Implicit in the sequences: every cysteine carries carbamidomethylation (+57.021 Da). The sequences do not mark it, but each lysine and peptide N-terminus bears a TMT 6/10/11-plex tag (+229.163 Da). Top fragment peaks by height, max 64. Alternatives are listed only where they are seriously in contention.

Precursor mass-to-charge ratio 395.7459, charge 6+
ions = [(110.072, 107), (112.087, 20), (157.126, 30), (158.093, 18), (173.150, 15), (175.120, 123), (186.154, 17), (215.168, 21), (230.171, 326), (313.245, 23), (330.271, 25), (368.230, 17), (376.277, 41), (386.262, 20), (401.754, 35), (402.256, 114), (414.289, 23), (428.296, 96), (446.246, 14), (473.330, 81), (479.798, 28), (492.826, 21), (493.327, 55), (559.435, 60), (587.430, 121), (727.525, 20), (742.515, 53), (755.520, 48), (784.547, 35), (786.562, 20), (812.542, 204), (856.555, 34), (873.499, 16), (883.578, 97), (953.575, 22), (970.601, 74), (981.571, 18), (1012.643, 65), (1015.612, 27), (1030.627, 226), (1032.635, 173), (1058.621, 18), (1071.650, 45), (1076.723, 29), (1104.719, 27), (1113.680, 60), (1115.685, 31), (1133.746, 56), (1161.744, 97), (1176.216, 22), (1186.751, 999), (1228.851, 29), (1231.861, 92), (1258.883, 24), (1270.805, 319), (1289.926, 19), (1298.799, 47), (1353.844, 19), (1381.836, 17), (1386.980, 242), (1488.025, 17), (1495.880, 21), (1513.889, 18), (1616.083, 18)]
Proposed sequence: KKCGHTNNLRPK
Confidence in the match: 0.99
Calculated mass: 2368.4297 Da | Precursor mass error: +0.9 ppm | Intensity explained: 33% | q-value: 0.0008 | Protein match: Ubiquitin-ribosomal protein eL40 fusion protein (UBA52, P62987) | Residues: 113-124 | Taxon: Homo sapiens | Order not fixed by the main ion series: K2-C3, L9-R10
Annotation:
mz,ion
110.072,H immonium
112.087,R-NH3 immonium
230.171,cleaved tag
376.277,y1
473.330,y2
559.435,a1
587.430,b1
742.515,y4
856.555,y5
953.575,y6-NH3
970.601,y6
1071.650,y7
1076.723,a3
1104.719,b3
1133.746,a4
1161.744,b4
1270.805,a5
1298.799,b5
1381.836,b6-H2O
1495.880,b7-H2O
1513.889,b7

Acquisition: organism=Homo sapiens. The proteins had been digested by trypsin. The instrument used was Q Exactive HF-X. The peak lists were processed by MaxQuant, which moves fragments of known charge to their 1+ m/z.